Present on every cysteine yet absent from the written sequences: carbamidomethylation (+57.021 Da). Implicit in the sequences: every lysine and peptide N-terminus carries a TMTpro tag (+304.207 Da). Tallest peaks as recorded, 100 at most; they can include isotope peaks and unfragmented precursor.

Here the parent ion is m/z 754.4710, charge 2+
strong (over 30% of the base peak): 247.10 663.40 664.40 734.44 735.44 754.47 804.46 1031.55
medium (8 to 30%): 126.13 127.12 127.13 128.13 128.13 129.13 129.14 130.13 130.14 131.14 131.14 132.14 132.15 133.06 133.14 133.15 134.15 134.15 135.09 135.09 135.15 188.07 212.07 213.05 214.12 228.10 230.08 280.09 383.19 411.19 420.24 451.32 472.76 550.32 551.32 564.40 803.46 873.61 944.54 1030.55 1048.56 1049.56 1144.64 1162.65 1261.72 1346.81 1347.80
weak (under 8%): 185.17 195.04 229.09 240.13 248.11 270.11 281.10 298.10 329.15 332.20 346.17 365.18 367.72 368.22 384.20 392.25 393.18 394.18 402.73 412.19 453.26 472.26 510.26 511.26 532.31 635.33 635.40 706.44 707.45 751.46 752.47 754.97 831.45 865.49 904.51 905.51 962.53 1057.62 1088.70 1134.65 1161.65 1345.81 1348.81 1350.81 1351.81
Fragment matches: 451.32 -> y1+ +K | 564.40 -> y2+ +L | 873.61 -> y5+ +PVI | 1088.70 -> y7+ +QS | 420.24 -> b1+ +D | 635.33 -> b3+ +QS | 831.45 -> b5+ +PV | 944.54 -> b6+ +I | 1057.62 -> b7+ +L | 392.25 -> a1+ | 803.46 -> a5+ | 754.47 -> prec++ | 126.13 -> reporter | 127.12 -> reporter | 127.13 -> reporter | 128.13 -> reporter | 128.13 -> reporter | 129.13 -> reporter | 129.14 -> reporter | 130.13 -> reporter | 130.14 -> reporter | 131.14 -> reporter | 131.14 -> reporter | 132.14 -> reporter | 132.15 -> reporter | 133.14 -> reporter | 133.15 -> reporter | 134.15 -> reporter | 134.15 -> reporter | 135.15 -> reporter | 754.97 -> prec++ isotope
Peptide call: DQSPVILK
Assignment confidence: high, 90%
PTMs: only the fixed ones; Elemental formula: C56[13C]14H120N12[15N]4O19; Bond coverage: 5 of 7; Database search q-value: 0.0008; Protein: Erythrocyte membrane protein band 4.1 like 1 (Epb41l1, E9PV14)

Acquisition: Taxonomy: Mus musculus. Protease used: trypsin. Tandem mass spectra were obtained by HCD.